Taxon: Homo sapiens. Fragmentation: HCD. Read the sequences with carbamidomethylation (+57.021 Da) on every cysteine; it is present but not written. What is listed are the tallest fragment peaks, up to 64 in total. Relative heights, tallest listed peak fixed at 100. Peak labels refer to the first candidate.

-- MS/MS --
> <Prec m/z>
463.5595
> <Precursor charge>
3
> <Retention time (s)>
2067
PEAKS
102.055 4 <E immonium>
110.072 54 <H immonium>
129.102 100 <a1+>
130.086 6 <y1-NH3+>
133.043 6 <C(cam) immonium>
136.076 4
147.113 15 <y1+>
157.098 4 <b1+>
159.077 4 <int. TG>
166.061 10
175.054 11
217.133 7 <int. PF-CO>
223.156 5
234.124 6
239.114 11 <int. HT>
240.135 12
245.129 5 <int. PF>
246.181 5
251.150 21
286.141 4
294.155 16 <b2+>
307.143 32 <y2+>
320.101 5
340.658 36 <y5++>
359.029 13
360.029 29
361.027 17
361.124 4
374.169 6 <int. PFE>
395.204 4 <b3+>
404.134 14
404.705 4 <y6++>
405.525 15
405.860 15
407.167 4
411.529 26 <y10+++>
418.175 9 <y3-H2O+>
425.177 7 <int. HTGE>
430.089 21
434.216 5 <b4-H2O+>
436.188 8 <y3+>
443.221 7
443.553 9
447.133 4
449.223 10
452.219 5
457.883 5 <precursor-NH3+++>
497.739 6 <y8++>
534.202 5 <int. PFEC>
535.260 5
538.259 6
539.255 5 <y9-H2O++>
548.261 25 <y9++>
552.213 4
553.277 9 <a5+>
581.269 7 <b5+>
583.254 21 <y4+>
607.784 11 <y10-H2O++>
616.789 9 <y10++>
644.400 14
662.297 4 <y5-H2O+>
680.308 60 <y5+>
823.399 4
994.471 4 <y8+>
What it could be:
* (carb)-IHTGEKPFECK [0.80]
* (carb)-LHTGEKPFECK [0.20]
I/L variants: identical fragment masses.
Neutral mass: 1387.657 Da